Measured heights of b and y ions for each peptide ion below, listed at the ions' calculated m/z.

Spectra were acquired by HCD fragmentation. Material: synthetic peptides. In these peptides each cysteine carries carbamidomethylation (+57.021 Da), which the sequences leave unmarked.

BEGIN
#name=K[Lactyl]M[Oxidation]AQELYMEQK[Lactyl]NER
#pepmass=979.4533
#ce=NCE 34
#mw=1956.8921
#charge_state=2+
(1610.748 1.00) y_12+
(1169.526 0.91) y_8+
(1006.462 0.74) y_7+
(1282.610 0.71) y_9+
(1411.652 0.60) y_10+
(348.159 0.51) b_2+
(175.119 0.50) y_1+
(746.379 0.41) y_5+
(875.422 0.40) y_6+
(1539.711 0.29) y_11+
(618.321 0.22) y_4+
(419.196 0.21) b_3+
(1540.702 0.21) b_11+
(418.204 0.16) y_3+
(547.254 0.15) b_4+
END

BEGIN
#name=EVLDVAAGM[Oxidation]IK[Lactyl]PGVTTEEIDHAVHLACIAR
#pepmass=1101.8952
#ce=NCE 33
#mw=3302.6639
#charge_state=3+
(229.118 1.00) b_2+
(457.229 0.42) b_4+
(175.119 0.42) y_1+
(556.298 0.22) b_5+
END

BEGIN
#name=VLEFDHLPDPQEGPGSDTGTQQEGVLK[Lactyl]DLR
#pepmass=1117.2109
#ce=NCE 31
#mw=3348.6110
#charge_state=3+
(175.119 1.00) y_1+
(854.441 0.33) b_7+
(489.271 0.27) b_4+
(1001.563 0.25) y_8+
(288.203 0.24) y_2+
(996.453 0.22) b_19++
(403.230 0.18) y_3+
(1066.520 0.17) b_9+
(603.346 0.16) y_4+
(716.430 0.10) y_5+
(965.479 0.09) y_18++
(342.202 0.08) b_3+
(741.357 0.08) b_6+
(1257.680 0.07) y_10+
(1477.696 0.06) b_13+
(872.520 0.06) y_7+
(501.285 0.06) y_8++
(1291.632 0.05) b_11+
(1239.556 0.04) b_23++
(565.314 0.04) y_9++
(358.719 0.03) y_5++
(1142.556 0.02) y_21++
(582.290 0.01) b_10++
(1163.573 0.01) b_10+
(1129.621 0.01) y_9+
(213.160 0.01) b_2+
END